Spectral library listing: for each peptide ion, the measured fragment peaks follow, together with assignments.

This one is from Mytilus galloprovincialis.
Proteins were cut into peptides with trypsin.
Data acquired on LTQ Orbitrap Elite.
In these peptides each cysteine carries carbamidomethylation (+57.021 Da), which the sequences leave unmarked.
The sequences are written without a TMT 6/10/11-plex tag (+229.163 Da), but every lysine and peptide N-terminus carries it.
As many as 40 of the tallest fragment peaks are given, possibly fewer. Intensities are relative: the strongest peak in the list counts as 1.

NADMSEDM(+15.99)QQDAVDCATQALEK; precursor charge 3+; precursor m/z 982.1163
#1 (175.119 0.28)
#2 (230.170 0.98) [cleaved tag]
#3 (233.128 0.11)
#4 (253.241 0.59)
#5 (253.254 0.78)
#6 (255.249 0.64)
#7 (255.261 0.58)
#8 (257.255 0.51)
#9 (259.261 0.54)
#10 (259.274 0.42)
#11 (261.124 0.10)
#12 (261.268 0.54)
#13 (330.234 0.14)
#14 (358.229 0.29)
#15 (376.276 0.50) [y1]
#16 (505.317 0.43) [y2]
#17 (530.277 0.74) [b3]
#18 (604.294 0.20)
#19 (618.401 0.56) [y3]
#20 (661.316 0.49) [b4]
#21 (689.439 0.52) [y4]
#22 (748.348 0.41) [b5]
#23 (817.494 0.14) [y5]
#24 (849.394 0.17) [a6]
#25 (877.391 0.43) [b6]
#26 (918.543 0.19) [y6]
#27 (950.449 0.22)
#28 (992.418 1.00) [b7]
#29 (1075.445 0.15)
#30 (1139.443 0.14) [b8]
#31 (1149.605 0.11) [y8]
#32 (1203.513 0.12) [b9-CH4SO]
#33 (1264.626 0.13) [y9]
#34 (1295.584 0.18)
#35 (1515.588 0.11)
#36 (1541.647 0.11)
#37 (1741.730 0.12)
#38 (1742.746 0.18)
#39 (1743.762 0.27)
#40 (1744.742 0.15)
Posterior probability: 99%